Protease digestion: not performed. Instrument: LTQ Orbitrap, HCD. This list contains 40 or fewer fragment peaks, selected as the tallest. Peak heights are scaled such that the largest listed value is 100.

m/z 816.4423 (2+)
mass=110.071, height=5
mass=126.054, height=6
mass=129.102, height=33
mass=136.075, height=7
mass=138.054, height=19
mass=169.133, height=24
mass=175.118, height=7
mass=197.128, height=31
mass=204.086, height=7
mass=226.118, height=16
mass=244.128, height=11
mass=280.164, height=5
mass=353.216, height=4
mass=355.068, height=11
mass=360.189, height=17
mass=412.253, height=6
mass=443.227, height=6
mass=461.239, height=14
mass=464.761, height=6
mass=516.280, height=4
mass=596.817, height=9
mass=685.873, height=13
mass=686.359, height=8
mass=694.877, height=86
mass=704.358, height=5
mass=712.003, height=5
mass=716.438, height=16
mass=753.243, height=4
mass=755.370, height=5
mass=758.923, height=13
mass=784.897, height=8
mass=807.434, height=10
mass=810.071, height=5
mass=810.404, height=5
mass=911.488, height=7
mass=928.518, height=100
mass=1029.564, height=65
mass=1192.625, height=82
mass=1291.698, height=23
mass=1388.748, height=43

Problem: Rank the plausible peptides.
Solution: DKPVYTPDQSVKVR (confident)

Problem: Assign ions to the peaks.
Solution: y1 = 175.118; y6 = 716.438; y8 = 928.518; y8(2+) = 464.761; y9 = 1029.564; y10 = 1192.625; y10(2+) = 596.817; y11 = 1291.698; y12 = 1388.748; y12(2+) = 694.877; y13(2+) = 758.923; b2 = 244.128; b6 = 704.358; y8-NH3 = 911.488; y12-H2O(2+) = 685.873; b2-H2O = 226.118; p-H2O(2+) = 807.434; internal PV-CO = 169.133; internal PV = 197.128; internal PVY = 360.189; internal PVYT = 461.239; imm(Y) = 136.075

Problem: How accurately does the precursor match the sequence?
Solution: The mass error is +1.3 ppm, as the calculated m/z is 816.4412.

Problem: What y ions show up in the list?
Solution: y1, y6, y8, y9, y10, y11, y12 and y13.

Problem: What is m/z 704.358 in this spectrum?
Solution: m/z: 704.358 | Ion: b6 | Description: the first 6 residues (DKPVYT), charge 1+

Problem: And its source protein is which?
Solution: Complement C5 (C5, P01031), residues 131 to 144.